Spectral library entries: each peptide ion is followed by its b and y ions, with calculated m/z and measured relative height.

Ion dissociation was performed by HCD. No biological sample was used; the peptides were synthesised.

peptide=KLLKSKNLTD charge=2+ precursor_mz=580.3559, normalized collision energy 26
1) 134.045/5% = y1
2) 235.092/29% = y2
3) 242.186/14% = b2
4) 348.177/7% = y3
5) 355.270/14% = b3
6) 459.766/13% = y8^2
7) 463.313/37% = b8^2
8) 483.365/13% = b4
9) 513.837/100% = b9^2
10) 516.308/27% = y9^2
11) 590.314/6% = y5
12) 677.346/30% = y6
13) 698.492/9% = b6
14) 805.441/33% = y7
15) 918.525/62% = y8
16) 925.619/21% = b8
17) 1031.609/35% = y9

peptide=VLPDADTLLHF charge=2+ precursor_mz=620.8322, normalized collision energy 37
1) 166.086/5% = y1
2) 213.160/16% = b2
3) 303.145/100% = y2
4) 416.229/21% = y3
5) 496.277/1% = b5
6) 514.756/18% = y9^2
7) 529.313/6% = y4
8) 611.304/2% = b6
9) 630.361/14% = y5
10) 745.388/9% = y6
11) 816.425/23% = y7
12) 931.452/35% = y8
13) 1028.505/18% = y9

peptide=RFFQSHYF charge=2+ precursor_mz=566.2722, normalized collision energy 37
1) 166.086/9% = y1
2) 290.156/3% = b4^2
3) 304.177/4% = b2
4) 329.150/12% = y2
5) 402.201/15% = b6^2
6) 451.245/11% = b3
7) 466.208/3% = y3
8) 483.733/2% = b7^2
9) 579.304/37% = b4
10) 666.336/100% = b5
11) 803.395/40% = b6

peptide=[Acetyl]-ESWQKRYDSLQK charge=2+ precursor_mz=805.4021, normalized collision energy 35
1) 147.113/58% = y1
2) 259.092/20% = b2
3) 275.171/42% = y2
4) 388.255/12% = y3
5) 429.217/6% = b6^2
6) 445.172/18% = b3
7) 475.287/47% = y4
8) 510.749/9% = b7^2
9) 568.262/28% = b8^2
10) 590.314/9% = y5
11) 611.778/9% = b9^2
12) 668.320/10% = b10^2
13) 676.359/7% = y10^2
14) 719.875/18% = y11^2
15) 732.349/12% = b11^2
16) 753.378/9% = y6
17) 857.426/26% = b6
18) 909.479/33% = y7
19) 1037.574/41% = y8
20) 1135.517/100% = b8
21) 1165.632/27% = y9
22) 1222.549/32% = b9
23) 1335.633/37% = b10
24) 1351.712/8% = y10
25) 1463.691/12% = b11

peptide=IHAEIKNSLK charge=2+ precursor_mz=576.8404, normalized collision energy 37
1) 147.113/55% = y1
2) 251.150/100% = b2
3) 322.187/26% = b3
4) 451.230/26% = b4
5) 461.272/22% = y4
6) 520.298/72% = y9^2
7) 589.367/19% = y5
8) 702.451/18% = y6
9) 831.493/30% = y7
10) 902.531/75% = y8

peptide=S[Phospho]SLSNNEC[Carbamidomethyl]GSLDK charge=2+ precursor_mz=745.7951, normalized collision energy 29
1) 147.113/7% = y1
2) 255.038/4% = b2
3) 262.140/11% = y2
4) 368.122/16% = b3
5) 375.224/6% = y3
6) 455.154/1% = b4
7) 462.256/4% = y4
8) 519.277/16% = y5
9) 562.238/5% = y10^2
10) 618.780/6% = y11^2
11) 679.308/33% = y6
12) 808.351/13% = y7
13) 922.393/18% = y8
14) 1036.436/26% = y9
15) 1123.468/100% = y10
16) 1229.450/2% = b11
17) 1236.552/3% = y11

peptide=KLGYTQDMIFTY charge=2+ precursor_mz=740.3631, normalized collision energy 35
1) 182.081/84% = y1
2) 242.186/10% = b2
3) 283.129/100% = y2
4) 299.208/3% = b3
5) 403.706/6% = b7^2
6) 430.197/7% = y3
7) 462.271/7% = b4
8) 469.226/1% = b8^2
9) 563.319/5% = b5
10) 649.826/2% = b11^2
11) 691.377/6% = b6
12) 806.404/26% = b7
13) 937.445/39% = b8
14) 1050.529/39% = b9
15) 1197.597/13% = b10
16) 1298.645/1% = b11

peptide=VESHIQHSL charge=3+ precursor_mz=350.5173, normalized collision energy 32
1) 110.071/100% = immonium H
2) 132.102/14% = y1
3) 219.134/21% = y2
4) 229.118/3% = b2
5) 356.193/20% = y3
6) 367.701/8% = y6^2
7) 411.217/6% = y7^2
8) 453.209/3% = b4
9) 475.738/1% = y8^2
10) 484.251/8% = y4
11) 566.293/2% = b5
12) 597.336/7% = y5
13) 734.394/2% = y6